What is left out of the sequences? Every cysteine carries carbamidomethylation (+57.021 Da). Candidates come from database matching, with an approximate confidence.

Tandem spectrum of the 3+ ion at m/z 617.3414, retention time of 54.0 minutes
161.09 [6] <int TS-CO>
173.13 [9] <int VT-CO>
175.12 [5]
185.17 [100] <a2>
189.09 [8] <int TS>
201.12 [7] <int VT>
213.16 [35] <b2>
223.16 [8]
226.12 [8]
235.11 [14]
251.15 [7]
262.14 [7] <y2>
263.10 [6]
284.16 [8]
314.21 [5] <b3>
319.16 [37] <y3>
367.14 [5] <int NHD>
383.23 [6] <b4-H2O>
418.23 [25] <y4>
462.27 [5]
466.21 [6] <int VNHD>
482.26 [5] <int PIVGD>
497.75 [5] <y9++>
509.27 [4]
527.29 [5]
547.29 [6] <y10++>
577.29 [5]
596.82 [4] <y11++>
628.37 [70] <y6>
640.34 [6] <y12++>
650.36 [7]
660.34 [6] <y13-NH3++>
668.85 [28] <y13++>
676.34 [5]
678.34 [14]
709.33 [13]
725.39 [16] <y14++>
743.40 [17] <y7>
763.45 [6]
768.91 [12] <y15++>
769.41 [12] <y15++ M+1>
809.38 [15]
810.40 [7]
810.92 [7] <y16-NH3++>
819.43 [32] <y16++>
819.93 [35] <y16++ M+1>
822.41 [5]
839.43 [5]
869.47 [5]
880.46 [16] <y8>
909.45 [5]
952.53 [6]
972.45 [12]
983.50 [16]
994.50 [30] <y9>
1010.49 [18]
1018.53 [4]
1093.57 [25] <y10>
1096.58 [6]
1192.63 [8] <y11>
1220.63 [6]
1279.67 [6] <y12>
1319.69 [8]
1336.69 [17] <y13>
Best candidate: LVTSIGSVVNHDPIVGDK, probability 0.99
PTMs: none | Molecular formula: C81H136N22O27 | Mass error: +4.2 ppm | Intensity explained: 72% | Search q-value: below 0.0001 | From protein: Alpha-1,4 glucan phosphorylase (PYGB, A0A6J2FBA4) | Protein positions: 623-640 | Organism: Zalophus californianus | Observed mass: 1849.002 Da | Residues the ladder does not order: L1-V2, P13-I14, D17-K18

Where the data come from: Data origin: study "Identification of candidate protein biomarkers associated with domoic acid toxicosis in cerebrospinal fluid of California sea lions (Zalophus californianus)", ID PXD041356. The biological source of the sample is Zalophus californianus. Experimental condition: material: cerebrospinal fluid; setting: stranded animals in rehabilitation, collected post-mortem. The proteins were cleaved with trypsin. Instrument of acquisition: Orbitrap Fusion Lumos.